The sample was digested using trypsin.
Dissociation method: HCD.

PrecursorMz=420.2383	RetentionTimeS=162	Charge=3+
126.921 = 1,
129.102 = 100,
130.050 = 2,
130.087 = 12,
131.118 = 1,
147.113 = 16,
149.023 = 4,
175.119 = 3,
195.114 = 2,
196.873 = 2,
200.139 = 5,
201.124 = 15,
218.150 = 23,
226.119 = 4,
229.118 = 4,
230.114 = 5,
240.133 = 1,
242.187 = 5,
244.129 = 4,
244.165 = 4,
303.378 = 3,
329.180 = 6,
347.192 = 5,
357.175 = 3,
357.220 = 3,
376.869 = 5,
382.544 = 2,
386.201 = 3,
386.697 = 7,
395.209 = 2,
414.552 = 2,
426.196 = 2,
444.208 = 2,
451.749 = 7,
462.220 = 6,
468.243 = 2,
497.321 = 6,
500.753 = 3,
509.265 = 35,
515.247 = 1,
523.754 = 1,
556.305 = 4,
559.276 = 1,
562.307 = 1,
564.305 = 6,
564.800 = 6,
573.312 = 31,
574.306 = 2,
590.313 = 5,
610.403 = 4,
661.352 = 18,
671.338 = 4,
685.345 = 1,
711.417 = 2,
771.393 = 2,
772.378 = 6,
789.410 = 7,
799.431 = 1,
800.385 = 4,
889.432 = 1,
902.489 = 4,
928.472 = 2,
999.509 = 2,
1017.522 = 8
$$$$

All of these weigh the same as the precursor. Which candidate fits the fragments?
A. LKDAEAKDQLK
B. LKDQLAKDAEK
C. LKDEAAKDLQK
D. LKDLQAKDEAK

Best fit: D
Series b and y, matched ions: 9 for A, 12 for B, 8 for C and 14 for D.

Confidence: 0.99
Peak assignments:
y1-18	129.10
y9(2+)	509.27
y10(2+)	573.31
y2	218.15
y6	661.35
y1	147.11
y2-17	201.12
y1-17	130.09
y9	1017.52
y7	789.41
y8(2+)	451.75
y7-17(2+)	386.70
y4	462.22
y7-17	772.38
y3-18	329.18
y10-17(2+)	564.80
y10-18(2+)	564.31
y3	347.19
y5	590.31
y2-18	200.14
b2	242.19
int(DL)	229.12
y8	902.49
int(KD)	244.13
int(DLQ)	357.18
y7-18(2+)	386.20
y9-17(2+)	500.75
y7(2+)	395.21
y4-18	444.21
y9-18	999.51
y10(3+)	382.54
y7-18	771.39